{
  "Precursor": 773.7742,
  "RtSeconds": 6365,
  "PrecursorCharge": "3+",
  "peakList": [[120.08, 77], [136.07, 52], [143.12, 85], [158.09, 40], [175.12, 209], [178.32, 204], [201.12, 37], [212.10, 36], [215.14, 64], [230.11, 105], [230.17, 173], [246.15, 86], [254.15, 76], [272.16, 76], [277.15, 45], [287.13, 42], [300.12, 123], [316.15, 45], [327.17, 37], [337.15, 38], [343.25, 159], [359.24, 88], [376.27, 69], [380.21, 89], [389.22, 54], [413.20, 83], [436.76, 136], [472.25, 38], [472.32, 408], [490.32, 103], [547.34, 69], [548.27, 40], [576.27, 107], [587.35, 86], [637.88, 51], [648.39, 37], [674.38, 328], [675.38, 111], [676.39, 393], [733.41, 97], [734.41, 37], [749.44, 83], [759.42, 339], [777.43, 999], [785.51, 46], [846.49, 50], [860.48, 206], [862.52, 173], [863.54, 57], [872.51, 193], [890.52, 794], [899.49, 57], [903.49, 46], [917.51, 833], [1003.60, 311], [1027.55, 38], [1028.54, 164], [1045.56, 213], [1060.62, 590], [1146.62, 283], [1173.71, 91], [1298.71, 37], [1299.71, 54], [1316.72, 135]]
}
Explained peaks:
- y1, 175.12
- y2, 246.15
- y3, 359.24
- y4, 472.32
- y5, 587.35
- y6, 674.38
- y8, 860.48
- y9, 917.51
- y10, 1045.56
- y11, 1146.62
- y13, 1316.72
- b1, 343.25
- b2, 490.32
- b3, 547.34
- b4, 676.39
- b5, 777.43
- b6, 890.52
- b7, 1003.60
- b8, 1060.62
- b9, 1173.71
- y1-NH3, 158.09
- y10-H2O, 1027.55
- y10-NH3, 1028.54
- y13-H2O, 1298.71
- b5-H2O, 759.42
- b6-H2O, 872.51
- a4, 648.39
- a5, 749.44
- a6, 862.52
- TQ-H2O internal, 212.10
- TI internal, 215.14
- TQ internal, 230.11
- GLT-H2O internal, 254.15
- GLT internal, 272.16
- TQG internal, 287.13
- SDL internal, 316.15
- F immonium, 120.08
- cleaved tag, 230.17
- y13-H2O M+1, 1299.71
Peptide: [+229.1629]-LFGETILGLTQGSVSDLLAR
How sure: near certain
Formula: C101[13C]4H176N25[15N]O32 | Calculated mass: 2318.3049 Da | Precursor mass error: -1.8 ppm | Bond coverage: 18 of 19 | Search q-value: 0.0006 | Protein's organism: Homo sapiens | Observed mass: 2318.301 Da | Residues whose order the peaks leave open: S13-V14

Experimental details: Species of origin: Homo sapiens. The sample: material: cultured cells. The proteins underwent trypsin digestion. Tandem mass spectra were obtained on Orbitrap Fusion Lumos by means of HCD fragmentation.